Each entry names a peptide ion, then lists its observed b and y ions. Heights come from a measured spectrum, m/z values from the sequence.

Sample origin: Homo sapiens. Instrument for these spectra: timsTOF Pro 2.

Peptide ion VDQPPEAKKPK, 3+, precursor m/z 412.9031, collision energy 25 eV
244.166 61 y_2
343.161 73 b_3
399.248 65 y_7^2+
447.774 100 y_8^2+
497.272 59 b_9^2+
569.317 75 y_10^2+
571.393 36 y_5
700.435 68 y_6
797.488 36 y_7
894.541 44 y_8

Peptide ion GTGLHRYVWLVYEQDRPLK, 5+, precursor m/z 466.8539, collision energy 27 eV
329.182 24 b_4
357.250 29 y_3
378.722 40 y_6^2+
393.206 100 b_7^2+
442.741 79 b_8^2+
443.243 44 y_7^2+
513.351 58 y_4
524.775 38 y_8^2+
535.780 75 b_9^2+
574.309 51 y_9^2+
592.322 61 b_10^2+
622.342 25 b_6
628.378 42 y_5
641.856 67 b_11^2+
723.891 42 y_11^2+
756.436 64 y_6
884.474 67 b_8
885.479 64 y_7
1048.542 56 y_8
1070.553 26 b_9
1092.571 4 b_18^2+
1183.637 21 b_10

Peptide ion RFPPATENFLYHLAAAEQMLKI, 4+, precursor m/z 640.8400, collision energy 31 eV
260.197 52 y_2
373.281 66 y_3
457.230 69 b_8^2+
530.764 100 b_9^2+
569.319 57 b_5
587.306 100 b_10^2+
612.842 52 y_11^2+
632.380 23 y_5
670.367 38 b_6
694.374 24 y_12^2+
737.367 49 b_12^2+
750.916 59 y_13^2+
761.423 40 y_6
793.909 51 b_13^2+
799.410 36 b_7
824.450 90 y_14^2+
829.428 45 b_14^2+
832.460 53 y_7
864.946 79 b_15^2+
881.471 37 y_15^2+
900.465 32 b_16^2+
903.497 30 y_8
913.453 11 b_8
945.993 35 y_16^2+
974.534 59 y_9
996.517 48 y_17^2+
1029.016 46 b_18^2+
1060.521 53 b_9
1087.618 14 y_10

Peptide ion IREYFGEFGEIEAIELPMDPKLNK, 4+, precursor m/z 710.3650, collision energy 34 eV
448.219 44 b_7^2+
471.758 100 y_8^2+
528.299 62 y_9^2+
550.264 65 b_9^2+
562.298 24 b_4
592.821 67 y_10^2+
599.388 85 y_5
614.785 41 b_10^2+
649.363 43 y_11^2+
684.881 73 y_12^2+
709.367 73 b_5
714.414 46 y_6
749.403 53 y_13^2+
766.388 39 b_6
805.945 42 y_14^2+
845.455 27 y_7
870.466 73 y_15^2+
895.431 56 b_7
898.977 44 y_16^2+
942.508 80 y_8
972.511 70 y_17^2+
1042.499 41 b_8
1055.592 36 y_9
1065.543 58 y_19^2+
1099.521 56 b_9
1184.634 27 y_10
1228.563 23 b_10
1541.727 22 b_13

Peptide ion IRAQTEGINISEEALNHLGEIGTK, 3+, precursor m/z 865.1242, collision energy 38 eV
305.182 61 y_3
418.266 30 y_4
492.267 38 b_9^2+
576.822 65 y_11^2+
604.330 52 y_6
699.378 33 b_6
717.414 22 y_7
721.368 38 b_13^2+
756.400 44 b_7
854.473 32 y_8
869.484 47 b_8
870.450 37 b_16^2+
938.979 37 b_17^2+
947.997 100 y_18^2+
968.516 25 y_9
995.521 37 b_18^2+
1088.553 31 b_20^2+
1096.611 41 b_10
1145.095 48 b_21^2+
1152.637 18 y_11
1173.606 62 b_22^2+
1312.686 24 b_12
1441.728 14 b_13